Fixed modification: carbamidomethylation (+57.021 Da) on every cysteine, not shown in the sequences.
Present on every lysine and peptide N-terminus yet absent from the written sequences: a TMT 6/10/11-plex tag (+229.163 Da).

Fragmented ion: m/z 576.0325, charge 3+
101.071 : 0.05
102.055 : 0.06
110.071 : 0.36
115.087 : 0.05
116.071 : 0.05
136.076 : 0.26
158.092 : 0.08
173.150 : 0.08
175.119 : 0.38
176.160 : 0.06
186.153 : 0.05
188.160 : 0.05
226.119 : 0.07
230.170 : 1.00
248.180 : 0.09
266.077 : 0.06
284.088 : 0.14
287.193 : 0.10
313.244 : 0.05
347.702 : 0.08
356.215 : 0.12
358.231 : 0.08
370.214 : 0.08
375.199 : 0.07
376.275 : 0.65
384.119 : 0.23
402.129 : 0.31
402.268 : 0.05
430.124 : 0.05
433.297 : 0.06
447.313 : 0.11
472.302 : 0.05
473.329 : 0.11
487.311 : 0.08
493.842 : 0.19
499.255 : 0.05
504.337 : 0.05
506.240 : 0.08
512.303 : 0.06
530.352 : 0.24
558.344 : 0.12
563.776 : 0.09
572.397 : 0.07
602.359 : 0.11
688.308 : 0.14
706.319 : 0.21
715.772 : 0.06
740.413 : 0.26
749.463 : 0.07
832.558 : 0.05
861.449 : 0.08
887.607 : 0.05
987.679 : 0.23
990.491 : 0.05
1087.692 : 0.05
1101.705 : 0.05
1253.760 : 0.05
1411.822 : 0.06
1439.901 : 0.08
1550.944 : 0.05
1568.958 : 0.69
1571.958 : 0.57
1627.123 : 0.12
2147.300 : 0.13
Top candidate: GPQIDVKGPK
Match confidence: tentative
Other candidates: GPQLDVKGPK [tentative]
Precursor neutral mass: 1725.076 Da
Annotation (first sequence): 101.071 -> imm(Q), 230.170 -> cleaved tag, 287.193 -> b1, 376.275 -> y1, 473.329 -> y2, 493.842 -> y5²⁺, 512.303 -> b3, 530.352 -> y3, 740.413 -> b5, 887.607 -> y4, 1101.705 -> y6, 1253.760 -> b8, 1439.901 -> y9

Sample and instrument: Sampled organism(s): Homo sapiens. The sample: material: esophageal biopsy; multiplexed: Barrett's esophagus, paired adjacent normal and non-Barrett's control biopsies. Proteins were digested with trypsin. Data were collected on Q Exactive HF-X. Where isotope peaks gave a fragment's charge, it was converted to its singly charged m/z.